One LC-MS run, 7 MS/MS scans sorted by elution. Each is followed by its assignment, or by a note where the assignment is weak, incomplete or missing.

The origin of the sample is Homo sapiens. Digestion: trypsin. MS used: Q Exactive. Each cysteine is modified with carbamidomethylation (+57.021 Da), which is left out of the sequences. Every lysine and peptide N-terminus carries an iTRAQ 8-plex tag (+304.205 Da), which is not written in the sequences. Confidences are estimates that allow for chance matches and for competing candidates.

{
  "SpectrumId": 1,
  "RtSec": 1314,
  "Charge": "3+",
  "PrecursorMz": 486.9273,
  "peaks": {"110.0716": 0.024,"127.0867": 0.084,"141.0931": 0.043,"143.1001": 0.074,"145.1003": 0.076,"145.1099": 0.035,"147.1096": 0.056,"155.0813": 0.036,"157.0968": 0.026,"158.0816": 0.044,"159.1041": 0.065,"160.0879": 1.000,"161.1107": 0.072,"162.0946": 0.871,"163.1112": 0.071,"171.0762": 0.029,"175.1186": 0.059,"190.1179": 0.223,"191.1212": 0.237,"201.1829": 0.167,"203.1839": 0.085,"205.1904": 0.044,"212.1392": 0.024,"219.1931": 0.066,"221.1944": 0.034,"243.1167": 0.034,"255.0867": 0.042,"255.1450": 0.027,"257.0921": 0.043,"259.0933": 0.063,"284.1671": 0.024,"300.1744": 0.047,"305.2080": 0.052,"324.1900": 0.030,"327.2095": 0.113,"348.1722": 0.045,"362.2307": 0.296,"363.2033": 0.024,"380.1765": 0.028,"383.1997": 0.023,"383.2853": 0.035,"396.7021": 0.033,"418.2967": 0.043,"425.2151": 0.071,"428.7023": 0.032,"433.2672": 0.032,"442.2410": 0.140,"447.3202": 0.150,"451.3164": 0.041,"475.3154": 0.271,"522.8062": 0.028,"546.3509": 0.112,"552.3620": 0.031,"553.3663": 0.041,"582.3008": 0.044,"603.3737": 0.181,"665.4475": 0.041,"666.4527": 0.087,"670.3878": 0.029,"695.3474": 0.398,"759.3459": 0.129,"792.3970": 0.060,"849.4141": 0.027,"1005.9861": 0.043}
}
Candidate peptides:
1. GLAGPP[Oxidation]GM[Oxidation]P[Oxidation]GPR (confidence 75%)
Marked peaks:
y1	175.1186
y2-NH3	255.1450
b1	362.2307
y7^2	380.1765
y8-CH4SO^2	396.7021
y4-NH3	425.2151
y8^2	428.7023
y4	442.2410
a2	447.3202
b2	475.3154
b3	546.3509
y6-CH4SO	582.3008
b4	603.3737
y7-CH4SO	695.3474
y7	759.3459
y8-CH4SO	792.3970
y9-CH4SO	849.4141

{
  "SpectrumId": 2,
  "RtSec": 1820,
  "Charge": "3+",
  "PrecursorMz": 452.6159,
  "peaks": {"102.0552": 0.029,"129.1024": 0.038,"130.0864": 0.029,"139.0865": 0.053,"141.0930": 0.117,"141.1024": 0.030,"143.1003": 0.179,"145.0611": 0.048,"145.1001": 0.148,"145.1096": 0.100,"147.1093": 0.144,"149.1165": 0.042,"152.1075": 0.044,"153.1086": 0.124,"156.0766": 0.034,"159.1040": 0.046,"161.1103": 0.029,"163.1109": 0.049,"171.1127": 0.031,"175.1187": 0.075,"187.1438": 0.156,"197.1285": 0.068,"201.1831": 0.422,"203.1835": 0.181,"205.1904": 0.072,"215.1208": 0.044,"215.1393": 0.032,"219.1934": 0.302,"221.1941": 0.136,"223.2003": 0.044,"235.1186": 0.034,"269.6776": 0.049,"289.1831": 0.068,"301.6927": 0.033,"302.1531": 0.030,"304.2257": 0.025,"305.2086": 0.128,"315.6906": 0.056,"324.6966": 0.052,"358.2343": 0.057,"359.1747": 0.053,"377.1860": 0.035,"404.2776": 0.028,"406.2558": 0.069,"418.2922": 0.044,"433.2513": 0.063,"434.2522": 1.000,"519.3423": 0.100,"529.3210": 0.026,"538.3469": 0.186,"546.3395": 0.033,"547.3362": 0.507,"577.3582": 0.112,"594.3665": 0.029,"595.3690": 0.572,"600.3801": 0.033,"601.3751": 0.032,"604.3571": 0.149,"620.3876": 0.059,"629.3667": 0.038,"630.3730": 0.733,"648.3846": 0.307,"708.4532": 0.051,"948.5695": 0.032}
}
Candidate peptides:
1. ELTIGSK (confidence 85%)
2. ELTLGSK (confidence 15%)
The I/L forms fit the peaks equally well.
PTMs: only the fixed ones
Share of listed intensity explained: 56%
Order not fixed by the main ion series: S6-K7
Marked peaks, taking the likeliest candidate:
immonium E	102.0552
int(GS)	145.0611
int(IG)	171.1127
int(LT-CO)	187.1438
int(LT-H2O)	197.1285
int(LT)	215.1393
y2^2	269.6776
y3-H2O^2	289.1831
intact tag	305.2086
a1	406.2558
b1	434.2522
a2	519.3423
b2-H2O	529.3210
y2	538.3469
b2	547.3362
y3-H2O	577.3582
y3	595.3690
a3	620.3876
b3-H2O	630.3730
b3	648.3846
y4	708.4532

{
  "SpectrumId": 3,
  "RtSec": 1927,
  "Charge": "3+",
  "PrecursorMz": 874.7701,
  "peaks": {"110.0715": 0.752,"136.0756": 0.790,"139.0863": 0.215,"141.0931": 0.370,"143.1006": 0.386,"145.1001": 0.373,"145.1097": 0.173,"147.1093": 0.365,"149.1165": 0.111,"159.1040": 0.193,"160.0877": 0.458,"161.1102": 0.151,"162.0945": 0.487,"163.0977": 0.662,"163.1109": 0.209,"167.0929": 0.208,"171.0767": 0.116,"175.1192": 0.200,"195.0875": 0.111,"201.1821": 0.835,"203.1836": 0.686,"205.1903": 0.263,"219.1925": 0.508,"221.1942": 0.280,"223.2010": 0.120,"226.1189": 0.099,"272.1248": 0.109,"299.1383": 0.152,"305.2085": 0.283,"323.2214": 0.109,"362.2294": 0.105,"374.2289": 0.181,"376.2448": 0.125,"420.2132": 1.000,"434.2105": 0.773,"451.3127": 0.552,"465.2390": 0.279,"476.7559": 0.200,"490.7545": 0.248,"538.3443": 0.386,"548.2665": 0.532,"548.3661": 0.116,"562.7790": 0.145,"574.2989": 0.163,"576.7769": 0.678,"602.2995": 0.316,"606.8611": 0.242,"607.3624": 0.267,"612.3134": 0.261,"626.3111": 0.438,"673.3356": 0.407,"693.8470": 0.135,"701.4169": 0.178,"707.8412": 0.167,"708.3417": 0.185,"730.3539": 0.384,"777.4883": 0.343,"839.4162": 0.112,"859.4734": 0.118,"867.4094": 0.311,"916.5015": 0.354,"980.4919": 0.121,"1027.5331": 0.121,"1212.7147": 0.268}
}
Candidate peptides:
1. CHAGHLN[Deamidated]GVYYQGGTYSK via the M+1 peak (confidence 90%)
PTMs: deamidation on N7
Share of listed intensity explained: 45%
Source protein: Fibrinogen gamma chain (FGG, P02679)
Order not fixed by the main ion series: Y11-Q12, G14-T15
Marked peaks:
immonium H	110.0715
immonium Y	136.0756
int(GH-CO)	167.0929
int(GH)	195.0875
int(N[Deamidated]GV)	272.1248
intact tag	305.2085
b5^2	434.2105
y1	451.3127
b1	465.2390
b6^2	490.7545
y2	538.3443
b7^2	548.2665
a2	574.2989
b8^2	576.7769
b2	602.2995
b9^2	626.3111
b3	673.3356
y3	701.4169
b10^2	707.8412
b10^2 iso1	708.3417
b4	730.3539
a5	839.4162
y5	859.4734
b5	867.4094
y6	916.5015
b6	980.4919
y7-NH3	1027.5331

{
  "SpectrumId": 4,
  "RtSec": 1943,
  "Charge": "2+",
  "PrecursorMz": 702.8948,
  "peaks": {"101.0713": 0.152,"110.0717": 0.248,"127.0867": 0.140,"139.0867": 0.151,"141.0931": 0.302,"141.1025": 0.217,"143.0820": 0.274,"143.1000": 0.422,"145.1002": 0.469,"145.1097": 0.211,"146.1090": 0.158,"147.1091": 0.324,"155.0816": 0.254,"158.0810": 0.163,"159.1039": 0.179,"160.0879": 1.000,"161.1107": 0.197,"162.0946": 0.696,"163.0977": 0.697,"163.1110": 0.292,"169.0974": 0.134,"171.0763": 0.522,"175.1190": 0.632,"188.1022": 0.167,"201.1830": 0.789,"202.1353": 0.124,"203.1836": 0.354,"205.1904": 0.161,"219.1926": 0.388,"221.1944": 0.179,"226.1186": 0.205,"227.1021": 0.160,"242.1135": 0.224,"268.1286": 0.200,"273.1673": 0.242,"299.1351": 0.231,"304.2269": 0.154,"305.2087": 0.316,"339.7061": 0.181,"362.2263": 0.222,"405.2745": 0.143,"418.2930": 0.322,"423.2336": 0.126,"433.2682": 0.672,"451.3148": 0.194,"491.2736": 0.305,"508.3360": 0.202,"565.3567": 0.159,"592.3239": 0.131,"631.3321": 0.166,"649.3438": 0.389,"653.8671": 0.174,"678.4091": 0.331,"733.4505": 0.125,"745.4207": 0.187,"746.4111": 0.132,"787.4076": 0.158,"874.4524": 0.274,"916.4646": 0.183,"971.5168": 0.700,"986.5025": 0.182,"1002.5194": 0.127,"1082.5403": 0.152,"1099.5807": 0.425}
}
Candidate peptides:
1. QPELQISER via the M+1 peak (confidence 55%)
Marked peaks:
immonium Q	101.0713
y1	175.1190
a1	405.2745
b1	433.2682
y6	745.4207
y8	971.5168

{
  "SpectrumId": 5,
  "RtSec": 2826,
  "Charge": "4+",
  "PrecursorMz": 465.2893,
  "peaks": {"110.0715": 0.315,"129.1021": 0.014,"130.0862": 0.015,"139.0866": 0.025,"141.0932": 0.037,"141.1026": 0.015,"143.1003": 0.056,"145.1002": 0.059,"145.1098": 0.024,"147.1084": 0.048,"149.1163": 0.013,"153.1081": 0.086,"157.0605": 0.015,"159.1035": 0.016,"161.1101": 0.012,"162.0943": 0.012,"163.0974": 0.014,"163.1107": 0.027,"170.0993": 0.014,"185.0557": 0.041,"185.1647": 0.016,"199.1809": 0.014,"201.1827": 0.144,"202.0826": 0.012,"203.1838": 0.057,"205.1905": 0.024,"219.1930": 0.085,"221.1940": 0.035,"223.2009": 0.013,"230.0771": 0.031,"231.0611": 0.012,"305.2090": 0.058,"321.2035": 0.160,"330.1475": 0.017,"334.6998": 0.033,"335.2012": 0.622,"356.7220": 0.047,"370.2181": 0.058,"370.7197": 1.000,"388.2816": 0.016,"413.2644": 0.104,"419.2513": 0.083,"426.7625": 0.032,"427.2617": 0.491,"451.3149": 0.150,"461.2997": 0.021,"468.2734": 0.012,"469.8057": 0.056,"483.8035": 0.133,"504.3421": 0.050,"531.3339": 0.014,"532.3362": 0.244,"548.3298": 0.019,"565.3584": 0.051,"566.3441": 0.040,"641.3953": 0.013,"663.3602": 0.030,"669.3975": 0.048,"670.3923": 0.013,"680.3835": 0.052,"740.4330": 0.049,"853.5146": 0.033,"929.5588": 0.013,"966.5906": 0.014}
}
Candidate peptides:
1. NLHALILVN[Deamidated]NK (confidence 55%)
2. NLHALILVNN[Deamidated]K (confidence 35%)
Source protein: Decorin (DCN, P07585)
Marked peaks, taking the likeliest candidate:
immonium H	110.0715
int(N[Deamidated]N-CO)	202.0826
int(N[Deamidated]N)	230.0771
intact tag	305.2090
b3^2	335.2012
b4^2	370.7197
b1	419.2513
b5^2	427.2617
y1	451.3149
b6^2	483.8035
a2	504.3421
b7-H2O^2	531.3339
b2	532.3362
y2-NH3	548.3298
y2	565.3584
a3	641.3953
y3-NH3	663.3602
b3	669.3975
y3	680.3835
b4	740.4330
b5	853.5146
b6	966.5906

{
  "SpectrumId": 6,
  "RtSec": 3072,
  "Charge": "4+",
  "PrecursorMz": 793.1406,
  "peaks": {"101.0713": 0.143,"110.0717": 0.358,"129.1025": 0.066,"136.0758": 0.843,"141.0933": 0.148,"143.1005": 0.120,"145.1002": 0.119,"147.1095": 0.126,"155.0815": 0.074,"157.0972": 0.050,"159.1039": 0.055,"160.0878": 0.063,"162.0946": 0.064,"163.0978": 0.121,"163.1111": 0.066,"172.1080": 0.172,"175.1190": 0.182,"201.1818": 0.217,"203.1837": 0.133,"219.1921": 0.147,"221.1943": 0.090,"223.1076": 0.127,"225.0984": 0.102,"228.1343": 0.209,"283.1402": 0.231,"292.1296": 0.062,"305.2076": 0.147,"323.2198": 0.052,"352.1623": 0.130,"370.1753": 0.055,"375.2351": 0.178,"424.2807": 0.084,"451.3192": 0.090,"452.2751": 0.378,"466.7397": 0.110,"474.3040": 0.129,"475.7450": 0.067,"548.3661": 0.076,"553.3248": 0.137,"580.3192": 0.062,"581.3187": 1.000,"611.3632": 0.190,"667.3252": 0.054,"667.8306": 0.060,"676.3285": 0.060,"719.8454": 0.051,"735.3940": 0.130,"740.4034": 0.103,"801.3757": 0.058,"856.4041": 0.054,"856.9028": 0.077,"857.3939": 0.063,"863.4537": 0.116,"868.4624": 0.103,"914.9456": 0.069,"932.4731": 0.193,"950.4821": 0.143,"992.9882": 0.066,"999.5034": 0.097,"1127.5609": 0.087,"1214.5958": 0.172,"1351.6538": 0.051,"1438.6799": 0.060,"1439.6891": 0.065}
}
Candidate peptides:
1. FEPGQSYAGVVQYSHSQMQEHVSLR via the M+1 peak (confidence 99%)
PTMs: only the fixed ones
Share of listed intensity explained: 71%
Source protein: Collagen alpha-1(VI) chain (COL6A1, P12109)
Order not fixed by the main ion series: P3-G4, Y7-A8, G9-V10, V11-Q12, S23-L24
Marked peaks:
immonium Q	101.0713
immonium H	110.0717
int(GV-CO)	129.1025
immonium Y	136.0758
int(PG)	155.0815
int(GV)	157.0972
y1	175.1190
int(SH)	225.0984
int(VQ)	228.1343
int(PGQ)	283.1402
int(QY)	292.1296
y3	375.2351
a1	424.2807
b1	452.2751
y4	474.3040
a2	553.3248
b2	581.3187
y5	611.3632
y11-H2O^2	667.3252
y11-H2O^2 iso1	667.8306
y11^2	676.3285
y12^2	719.8454
b4	735.3940
y6	740.4034
y13^2	801.3757
y14-H2O^2	856.4041
y14-NH3^2	856.9028
b5	863.4537
y7	868.4624
y15^2	914.9456
b6-H2O	932.4731
b6	950.4821
y17^2	992.9882
y8	999.5034
y9	1127.5609
y10	1214.5958
y11	1351.6538
y12	1438.6799
y12 iso1	1439.6891

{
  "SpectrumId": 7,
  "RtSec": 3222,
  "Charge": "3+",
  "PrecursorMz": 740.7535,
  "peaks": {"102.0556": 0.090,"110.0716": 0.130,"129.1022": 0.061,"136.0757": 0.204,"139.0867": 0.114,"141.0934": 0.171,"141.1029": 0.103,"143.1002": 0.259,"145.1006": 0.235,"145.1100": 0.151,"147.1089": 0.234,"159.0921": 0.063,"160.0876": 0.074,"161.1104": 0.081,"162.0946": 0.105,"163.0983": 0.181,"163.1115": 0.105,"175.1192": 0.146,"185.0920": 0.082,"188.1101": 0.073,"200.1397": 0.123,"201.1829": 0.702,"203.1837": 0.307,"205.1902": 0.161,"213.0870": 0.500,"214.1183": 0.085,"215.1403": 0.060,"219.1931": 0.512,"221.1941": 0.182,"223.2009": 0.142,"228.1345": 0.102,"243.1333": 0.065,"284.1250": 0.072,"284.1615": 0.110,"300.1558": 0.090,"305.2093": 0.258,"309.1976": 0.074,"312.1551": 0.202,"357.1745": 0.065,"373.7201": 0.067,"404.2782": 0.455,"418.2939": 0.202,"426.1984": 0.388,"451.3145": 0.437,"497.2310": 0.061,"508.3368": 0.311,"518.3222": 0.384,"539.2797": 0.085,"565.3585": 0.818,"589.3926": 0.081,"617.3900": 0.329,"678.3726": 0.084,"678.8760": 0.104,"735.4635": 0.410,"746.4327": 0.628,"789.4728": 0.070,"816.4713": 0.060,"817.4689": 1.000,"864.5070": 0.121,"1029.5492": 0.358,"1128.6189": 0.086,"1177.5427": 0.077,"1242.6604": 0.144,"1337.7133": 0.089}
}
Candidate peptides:
1. VNVEAPDVNLEGLGGK via the M+1 peak (confidence 99%)
PTMs: only the fixed ones
Share of listed intensity explained: 59%
Source protein: Neuroblast differentiation-associated protein AHNAK (AHNAK, Q09666)
Order not fixed by the main ion series: P6-D7, G12-L13
Marked peaks:
immonium E	102.0556
int(PD-CO)	185.0920
int(NL-CO)	200.1397
int(PD)	213.0870
int(NV)	214.1183
int(LE-CO)	215.1403
int(NL)	228.1345
int(LE)	243.1333
int(APD)	284.1250
int(VEA)	300.1558
intact tag	305.2093
int(PDV)	312.1551
int(NLE)	357.1745
b1	404.2782
int(PDVN)	426.1984
y1	451.3145
y2	508.3368
b2	518.3222
int(PDVNL)	539.2797
y3	565.3585
a3	589.3926
b3	617.3900
y5	735.4635
b4	746.4327
a5	789.4728
b5	817.4689
y6	864.5070
b7	1029.5492
b8	1128.6189
b9	1242.6604